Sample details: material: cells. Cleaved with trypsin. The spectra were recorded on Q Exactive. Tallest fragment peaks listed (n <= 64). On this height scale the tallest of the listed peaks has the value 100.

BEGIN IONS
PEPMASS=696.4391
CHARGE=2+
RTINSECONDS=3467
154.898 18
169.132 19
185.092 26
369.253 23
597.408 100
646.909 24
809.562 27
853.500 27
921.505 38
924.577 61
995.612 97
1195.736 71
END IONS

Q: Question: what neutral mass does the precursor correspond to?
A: 1390.864 Da, which is the difference m/z − 1.00728 multiplied by 2.

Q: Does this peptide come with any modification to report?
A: Negative.

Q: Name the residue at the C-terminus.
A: The residue is arginine (R).

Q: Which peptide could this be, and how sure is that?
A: VPSLADLVPIVLR
Confidence in the match: very likely

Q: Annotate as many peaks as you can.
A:
| m/z | ion |
|---|---|
| 597.408 | y5 |
| 995.612 | y9 |
| 1195.736 | y11 |
| 924.577 | y8 |
| 809.562 | y7 |
| 185.092 | int. PS |
| 646.909 | y12(2+) |
| 169.132 | a2 |

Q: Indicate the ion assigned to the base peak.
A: The peak at m/z 597.408 belongs to y5, i.e. the last 5 residues (PIVLR), charge 1+.